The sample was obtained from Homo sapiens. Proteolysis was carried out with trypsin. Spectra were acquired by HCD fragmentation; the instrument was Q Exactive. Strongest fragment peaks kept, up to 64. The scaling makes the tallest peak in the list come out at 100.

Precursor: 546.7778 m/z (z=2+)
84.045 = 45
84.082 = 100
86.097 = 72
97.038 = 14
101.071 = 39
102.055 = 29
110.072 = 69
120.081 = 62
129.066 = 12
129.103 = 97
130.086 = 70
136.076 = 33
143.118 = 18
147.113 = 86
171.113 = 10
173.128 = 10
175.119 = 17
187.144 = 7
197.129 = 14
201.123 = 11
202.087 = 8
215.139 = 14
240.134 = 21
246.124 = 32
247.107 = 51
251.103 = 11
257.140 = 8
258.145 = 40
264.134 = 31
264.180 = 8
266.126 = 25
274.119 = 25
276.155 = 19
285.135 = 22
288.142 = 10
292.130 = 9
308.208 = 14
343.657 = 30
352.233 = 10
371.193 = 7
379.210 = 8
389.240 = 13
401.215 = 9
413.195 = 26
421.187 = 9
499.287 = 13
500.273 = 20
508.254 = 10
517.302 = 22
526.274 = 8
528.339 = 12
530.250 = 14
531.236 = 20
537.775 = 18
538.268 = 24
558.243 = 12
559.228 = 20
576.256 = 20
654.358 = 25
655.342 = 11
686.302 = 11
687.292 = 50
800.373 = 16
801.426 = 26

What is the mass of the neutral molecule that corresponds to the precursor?
Subtract 1.00728 from the m/z and multiply the result by 2: 1091.541 Da.

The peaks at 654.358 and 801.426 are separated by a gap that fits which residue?
The gap amounts to 147.068; the matching residue is phenylalanine (F) at residue mass 147.068.

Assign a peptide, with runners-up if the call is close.
QYFHQLEK, 0.99

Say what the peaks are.
84.045 -> E-H2O immonium | 84.082 -> K-NH3 immonium | 86.097 -> L/I immonium | 101.071 -> a1 | 102.055 -> E immonium | 110.072 -> H immonium | 120.081 -> F immonium | 129.103 -> y1-H2O | 130.086 -> y1-NH3 | 136.076 -> Y immonium | 147.113 -> y1 | 257.140 -> internal-FH-CO | 258.145 -> y2-H2O | 264.134 -> a2 | 266.126 -> internal-HQ | 274.119 -> b2-H2O | 276.155 -> y2 | 285.135 -> internal-FH | 292.130 -> b2 | 343.657 -> b5-H2O(2+) | 371.193 -> internal-QLE | 379.210 -> internal-HQL | 389.240 -> y3 | 401.215 -> y6(2+) | 413.195 -> internal-FHQ | 421.187 -> b3-H2O | 499.287 -> y4-H2O | 500.273 -> y4-NH3 | 508.254 -> internal-HQLE | 517.302 -> y4 | 526.274 -> internal-FHQL | 537.775 -> p-H2O(2+) | 538.268 -> p-NH3(2+) | 558.243 -> b4-H2O | 559.228 -> b4-NH3 | 576.256 -> b4 | 654.358 -> y5 | 686.302 -> b5-H2O | 687.292 -> b5-NH3 | 800.373 -> b6-NH3 | 801.426 -> y6

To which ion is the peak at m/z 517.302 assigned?
Assignment for m/z 517.302: y4, i.e. the last 4 residues (QLEK), charge 1+.

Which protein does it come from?
Leucine-rich PPR motif-containing protein, mitochondrial (LRPPRC, P42704), residues 606 to 613.

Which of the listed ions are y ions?
y1, y2, y3, y4, y5 and y6.